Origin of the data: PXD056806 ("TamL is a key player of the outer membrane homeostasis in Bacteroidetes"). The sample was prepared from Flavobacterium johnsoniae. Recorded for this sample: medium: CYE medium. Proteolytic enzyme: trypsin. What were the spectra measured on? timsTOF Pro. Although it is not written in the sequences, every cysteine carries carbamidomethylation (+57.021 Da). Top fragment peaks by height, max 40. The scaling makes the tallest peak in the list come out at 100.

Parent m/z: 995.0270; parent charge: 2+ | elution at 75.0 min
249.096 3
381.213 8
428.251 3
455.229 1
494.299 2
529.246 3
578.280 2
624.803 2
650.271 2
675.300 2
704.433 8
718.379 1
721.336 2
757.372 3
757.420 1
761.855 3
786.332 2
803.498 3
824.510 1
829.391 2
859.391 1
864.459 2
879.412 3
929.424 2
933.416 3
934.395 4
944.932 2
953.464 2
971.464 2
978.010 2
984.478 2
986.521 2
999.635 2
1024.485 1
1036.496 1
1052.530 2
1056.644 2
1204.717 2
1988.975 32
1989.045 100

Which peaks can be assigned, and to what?
381.213: y3
494.299: y4
704.433: y6
803.498: y7
999.635: y9
1056.644: y10
529.246: b4
786.332: b6
933.416: b7
986.521: prec-NH3 2+
1989.045: prec

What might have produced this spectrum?
VYHEEQFGPVVPIISFK
Probability: 99%
Next best: none

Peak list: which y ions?
y3, y4, y6, y7, y9 and y10.

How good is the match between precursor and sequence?
We calculate m/z 995.0277, so the error is -0.7 ppm.

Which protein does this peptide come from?
NADP-dependent glyceraldehyde-3-phosphate dehydrogenase (BKM63_00380, A0A1J7CQ49), residues 397 to 413; the same sequence is also encoded elsewhere (other genes: 1).